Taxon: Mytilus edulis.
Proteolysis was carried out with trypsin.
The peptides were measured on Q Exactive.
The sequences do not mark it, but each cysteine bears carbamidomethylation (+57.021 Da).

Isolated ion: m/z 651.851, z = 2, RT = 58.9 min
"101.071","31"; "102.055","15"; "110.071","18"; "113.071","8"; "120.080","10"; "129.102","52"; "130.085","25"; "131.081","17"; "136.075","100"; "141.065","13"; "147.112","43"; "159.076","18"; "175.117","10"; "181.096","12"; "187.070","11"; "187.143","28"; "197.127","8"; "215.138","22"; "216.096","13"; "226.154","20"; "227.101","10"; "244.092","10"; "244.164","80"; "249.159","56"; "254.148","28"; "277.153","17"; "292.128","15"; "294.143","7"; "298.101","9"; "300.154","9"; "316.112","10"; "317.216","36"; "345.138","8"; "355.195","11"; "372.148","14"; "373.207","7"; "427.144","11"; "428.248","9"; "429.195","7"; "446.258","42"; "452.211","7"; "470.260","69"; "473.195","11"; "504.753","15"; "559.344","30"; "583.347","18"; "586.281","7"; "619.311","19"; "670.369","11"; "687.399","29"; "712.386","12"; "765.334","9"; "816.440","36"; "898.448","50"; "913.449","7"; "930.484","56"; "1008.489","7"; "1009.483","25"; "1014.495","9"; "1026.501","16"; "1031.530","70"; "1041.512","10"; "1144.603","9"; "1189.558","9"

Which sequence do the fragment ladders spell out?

Precursor m/z = 651.851, charge = 2+, neutral mass = 1301.687 Da.

y-ion ladder, read starting at the C-terminus, from H2O plus a proton (19.018):
y1 147.112: +128.094 = K
y3 317.216: +170.104 = a mass that would fit A + V, or G + L/I
y4 446.258: +129.042 = E
y5 559.344: +113.086 = L/I
y6 687.399: +128.055 = Q
y7 816.440: +129.041 = E
y8 930.484: +114.044 = N
y9 1031.530: +101.046 = T
y10 1144.603: +113.073 = L/I
Whole peptide (MH+) minus the last y ion: 158.09 = a stretch of undetermined residues

b ladder, read from the N-terminal end, beginning with a proton (1.007):
b2 159.076: +158.069 = a mass that would fit A + S, or G + T
b4 373.207: +214.131 = a mass that would fit L/I + T

Putting the steps together: [gap 158.069]LTNEQLE[gap 170.104]K. This is not a full sequence. Any L could be I.

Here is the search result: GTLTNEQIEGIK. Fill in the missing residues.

The gap of 158.069 is GT, calculated 158.069.
The gap of 170.104 is GI, calculated 170.106.
Its calculated mass is 1301.683 Da, and the precursor gives 1301.687.

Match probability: 99%
Peak assignments:
| m/z | ion |
|---|---|
| 101.07 | imm(Q) |
| 102.06 | imm(E) |
| 129.10 | y1-H2O |
| 130.09 | y1-NH3 |
| 131.08 | a2 |
| 141.07 | b2-H2O |
| 147.11 | y1 |
| 159.08 | b2 |
| 187.07 | int EG |
| 187.14 | int TL-CO |
| 197.13 | int TL-H2O |
| 215.14 | int TL |
| 216.10 | int TN |
| 244.09 | int NE |
| 244.16 | a3 |
| 254.15 | b3-H2O |
| 300.15 | int IEG |
| 317.22 | y3 |
| 345.14 | int TNE |
| 355.20 | b4-H2O |
| 372.15 | int NEQ |
| 373.21 | b4 |
| 428.25 | y4-H2O |
| 446.26 | y4 |
| 473.20 | int TNEQ |
| 559.34 | y5 |
| 670.37 | y6-NH3 |
| 687.40 | y6 |
| 816.44 | y7 |
| 913.45 | y8-NH3 |
| 930.48 | y8 |
| 1014.50 | y9-NH3 |
| 1031.53 | y9 |
| 1144.60 | y10 |